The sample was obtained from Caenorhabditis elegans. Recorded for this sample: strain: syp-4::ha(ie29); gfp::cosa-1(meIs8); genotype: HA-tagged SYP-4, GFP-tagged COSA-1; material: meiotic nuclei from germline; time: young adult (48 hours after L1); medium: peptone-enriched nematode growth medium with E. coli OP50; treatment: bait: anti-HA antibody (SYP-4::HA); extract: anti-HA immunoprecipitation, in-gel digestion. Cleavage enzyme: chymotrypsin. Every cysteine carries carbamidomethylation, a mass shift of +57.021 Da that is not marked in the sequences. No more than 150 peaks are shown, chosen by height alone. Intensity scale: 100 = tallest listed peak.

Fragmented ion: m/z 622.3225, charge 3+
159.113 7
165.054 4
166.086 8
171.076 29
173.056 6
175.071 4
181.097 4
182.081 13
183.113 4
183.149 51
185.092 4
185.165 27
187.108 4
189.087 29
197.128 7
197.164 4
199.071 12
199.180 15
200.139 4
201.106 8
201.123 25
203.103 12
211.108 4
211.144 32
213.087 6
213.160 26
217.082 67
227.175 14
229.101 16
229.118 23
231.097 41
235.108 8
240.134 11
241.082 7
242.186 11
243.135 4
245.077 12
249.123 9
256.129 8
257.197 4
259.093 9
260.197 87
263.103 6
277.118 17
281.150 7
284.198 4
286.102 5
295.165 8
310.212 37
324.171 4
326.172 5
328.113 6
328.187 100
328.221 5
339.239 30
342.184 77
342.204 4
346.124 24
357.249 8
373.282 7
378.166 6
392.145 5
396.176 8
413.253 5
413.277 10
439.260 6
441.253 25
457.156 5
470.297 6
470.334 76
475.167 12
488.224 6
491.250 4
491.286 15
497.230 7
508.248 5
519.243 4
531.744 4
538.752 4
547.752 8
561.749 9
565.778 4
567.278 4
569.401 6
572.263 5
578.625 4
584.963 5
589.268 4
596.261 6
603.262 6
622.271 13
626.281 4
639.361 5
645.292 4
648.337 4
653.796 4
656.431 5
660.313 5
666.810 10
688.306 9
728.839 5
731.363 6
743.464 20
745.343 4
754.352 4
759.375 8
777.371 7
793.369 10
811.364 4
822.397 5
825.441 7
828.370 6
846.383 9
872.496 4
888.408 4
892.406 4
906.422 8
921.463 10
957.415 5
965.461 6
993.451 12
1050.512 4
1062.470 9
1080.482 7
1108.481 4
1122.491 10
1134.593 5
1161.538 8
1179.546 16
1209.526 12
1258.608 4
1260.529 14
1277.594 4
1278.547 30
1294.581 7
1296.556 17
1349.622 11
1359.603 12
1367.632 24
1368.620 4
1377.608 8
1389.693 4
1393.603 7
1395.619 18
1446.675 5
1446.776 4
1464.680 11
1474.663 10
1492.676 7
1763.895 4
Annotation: 260.197 is y2+ +KL | 373.282 is y3+ +I | 470.334 is y4+ +P | 569.401 is y5+ +V | 656.431 is y6+ +S | 743.464 is y7+ +S | 1134.593 is y10+ +DFE | 1763.895 is y15+ | 217.082 is b2+ +TD | 346.124 is b3+ +E | 475.167 is b4+ +E | 603.262 is b5+ +K | 731.363 is b6+ +K | 846.383 is b7+ +D | 993.451 is b8+ +F | 497.230 is b8++ | 1122.491 is b9+ +E | 561.749 is b9++ | 1209.526 is b10+ +S | 1296.556 is b11+ +S | 1395.619 is b12+ +V | 1492.676 is b13+ +P | 242.186 is y2-H2O+ | 199.071 is b2-H2O+ | 328.113 is b3-H2O+ | 457.156 is b4-H2O+ | 828.370 is b7-H2O+ | 488.224 is b8-H2O++ | 596.261 is b10-H2O++ | 1278.547 is b11-H2O+ | 1377.608 is b12-H2O+ | 1474.663 is b13-H2O+ | 189.087 is a2+ | 965.461 is a8+ | 1367.632 is a12+ | 1464.680 is a13+ | 310.212 is internal VPI | 339.239 is internal PIK | 392.145 is internal DFE
Matches: {"TDEEKKDFESSVPIKL": 0.99}
Modifications: none
Chemical formula: C82H133N19O30
Intensity explained: 37%
Bonds covered: 14 of 15
Source protein: WSN domain-containing protein (CELE_K09F6.3, O16728)
Position in protein: 479-494
Residues whose order the peaks leave open: K15-L16